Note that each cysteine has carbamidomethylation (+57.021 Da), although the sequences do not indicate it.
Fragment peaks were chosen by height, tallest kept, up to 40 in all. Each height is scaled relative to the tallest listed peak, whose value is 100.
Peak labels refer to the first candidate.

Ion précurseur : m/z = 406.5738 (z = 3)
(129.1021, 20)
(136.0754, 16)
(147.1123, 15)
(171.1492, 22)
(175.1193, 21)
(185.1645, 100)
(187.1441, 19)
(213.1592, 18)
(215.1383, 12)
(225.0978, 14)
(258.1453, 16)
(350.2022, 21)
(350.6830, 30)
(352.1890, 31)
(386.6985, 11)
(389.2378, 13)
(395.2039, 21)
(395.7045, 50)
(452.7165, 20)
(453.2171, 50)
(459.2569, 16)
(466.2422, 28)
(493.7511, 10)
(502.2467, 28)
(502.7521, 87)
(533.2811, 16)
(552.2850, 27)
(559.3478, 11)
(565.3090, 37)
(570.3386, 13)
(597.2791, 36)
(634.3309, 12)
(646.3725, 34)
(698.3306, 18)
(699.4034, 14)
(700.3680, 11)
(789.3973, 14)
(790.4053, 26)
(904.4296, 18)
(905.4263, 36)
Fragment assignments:
y1 147.1123
y3 389.2378
y5 559.3478
y6 646.3725
b4 459.2569
y1-H2O 129.1021
y2-H2O 258.1453
Rank 1: TKQTISGILEK (probable)
PTMs: none
Calculated mass: 1216.7027 Da
Precursor error: -2.6 ppm
From protein: Fructose-2,6-bisphosphatase TIGAR (Tigar, G3GUK0)
Location: 62-72
Taxon: Cricetulus griseus
Measured neutral mass: 1216.700 Da
Order taken from the database: T1-T4, G7-I8, L9-E10
Probably co-isolated: LVVDSHVQYR (3+), giving y1 175.1193, b2 213.1592, y3 466.2422, y4 565.3090, y6 789.3973, y7 904.4296

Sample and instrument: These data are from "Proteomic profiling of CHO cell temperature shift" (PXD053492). Biological source: Cricetulus griseus. Sample details: strain: CHO-K1 (monoclonal antibody producing); material: cells; medium: SFM-II; treatment: 37 °C (no shift). The protease here was trypsin. Fragment spectra were generated by HCD and measured on Orbitrap Eclipse.